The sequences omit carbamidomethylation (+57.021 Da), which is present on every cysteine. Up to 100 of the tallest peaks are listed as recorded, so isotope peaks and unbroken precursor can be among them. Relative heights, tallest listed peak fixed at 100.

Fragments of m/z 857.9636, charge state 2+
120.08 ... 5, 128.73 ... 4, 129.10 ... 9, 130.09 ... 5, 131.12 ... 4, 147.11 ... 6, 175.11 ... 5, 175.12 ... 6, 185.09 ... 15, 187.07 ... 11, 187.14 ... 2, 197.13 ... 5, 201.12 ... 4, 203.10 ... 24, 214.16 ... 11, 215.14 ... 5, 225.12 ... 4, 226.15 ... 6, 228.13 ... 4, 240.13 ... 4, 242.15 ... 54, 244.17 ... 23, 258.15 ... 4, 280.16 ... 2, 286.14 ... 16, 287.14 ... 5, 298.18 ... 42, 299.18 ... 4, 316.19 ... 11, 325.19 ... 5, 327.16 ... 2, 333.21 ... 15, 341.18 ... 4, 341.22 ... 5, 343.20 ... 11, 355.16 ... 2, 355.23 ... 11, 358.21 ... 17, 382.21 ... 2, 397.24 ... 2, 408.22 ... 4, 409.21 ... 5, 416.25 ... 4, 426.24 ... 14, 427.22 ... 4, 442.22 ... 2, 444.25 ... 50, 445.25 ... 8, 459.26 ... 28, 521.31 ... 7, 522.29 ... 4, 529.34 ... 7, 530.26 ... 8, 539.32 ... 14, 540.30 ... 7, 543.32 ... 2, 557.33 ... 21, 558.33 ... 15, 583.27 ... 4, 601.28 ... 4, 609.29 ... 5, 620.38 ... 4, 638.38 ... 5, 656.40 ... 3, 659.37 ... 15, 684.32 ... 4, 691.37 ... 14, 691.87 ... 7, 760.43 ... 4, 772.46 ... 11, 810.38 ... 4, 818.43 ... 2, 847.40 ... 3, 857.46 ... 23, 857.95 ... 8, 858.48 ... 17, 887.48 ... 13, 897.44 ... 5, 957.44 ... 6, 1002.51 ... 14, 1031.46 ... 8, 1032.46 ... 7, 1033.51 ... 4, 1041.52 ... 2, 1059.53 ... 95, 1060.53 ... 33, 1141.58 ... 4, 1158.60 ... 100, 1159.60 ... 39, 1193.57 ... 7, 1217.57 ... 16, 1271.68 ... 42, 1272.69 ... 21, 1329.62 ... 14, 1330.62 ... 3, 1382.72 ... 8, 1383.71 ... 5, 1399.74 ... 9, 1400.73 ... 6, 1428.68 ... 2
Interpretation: TTIQIVGDDLTVTNPK (99%)
Modified residues: none
Chemical formula: C74H127N19O27
Theoretical neutral mass: 1713.9149 Da
Matched intensity: 75%
Cleavages seen: 14 of 15
Protein: Enolase (PSYICH_LOCUS12029, A0A9P0GK15)
Position in protein: 378-393
Measured neutral mass: 1713.913 Da
Peptide ends: one end was not made by the enzyme
Explained peaks:
m/z 147.11: y1 +K
m/z 244.17: y2 +P
m/z 358.21: y3 +N
m/z 459.26: y4 +T
m/z 558.33: y5 +V
m/z 659.37: y6 +T
m/z 772.46: y7 +L
m/z 887.48: y8 +D
m/z 1002.51: y9 +D
m/z 1059.53: y10 +G
m/z 1158.60: y11 +V
m/z 1271.68: y12 +I
m/z 1399.74: y13 +Q
m/z 203.10: b2 +TT
m/z 316.19: b3 +I
m/z 444.25: b4 +Q
m/z 557.33: b5 +I
m/z 656.40: b6 +V
m/z 129.10: y1-H2O
m/z 130.09: y1-NH3
m/z 226.15: y2-H2O
m/z 341.18: y3-NH3
m/z 442.22: y4-NH3
m/z 1041.52: y10-H2O
m/z 1141.58: y11-NH3
m/z 1382.72: y13-NH3
m/z 691.37: y13-H2O++
m/z 185.09: b2-H2O
m/z 298.18: b3-H2O
m/z 426.24: b4-H2O
m/z 427.22: b4-NH3
m/z 539.32: b5-H2O
m/z 540.30: b5-NH3
m/z 638.38: b6-H2O
m/z 175.11: a2
m/z 416.25: a4
m/z 529.34: a5
m/z 187.14: internal TI-CO
m/z 197.13: internal TI-H2O
m/z 201.12: internal TV
m/z 214.16: internal IQ-CO
m/z 215.14: internal TI
m/z 242.15: internal IQ
m/z 325.19: internal TIQ-H2O
m/z 341.22: internal QIV
m/z 343.20: internal TIQ
m/z 355.23: internal IQI
m/z 299.18: b3-H2O M+1
m/z 445.25: b4 M+1
m/z 691.87: y13-H2O++ M+1
m/z 1060.53: y10 M+1
m/z 1159.60: y11 M+1
m/z 1272.69: y12 M+1

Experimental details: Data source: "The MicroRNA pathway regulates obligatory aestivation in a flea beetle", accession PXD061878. organism=Psylliodes chrysocephalus. Recorded for this sample: material: whole body, adult females (pool of 4). Cleaved with trypsin. For these measurements the instrument was Q Exactive and fragmentation was done by HCD.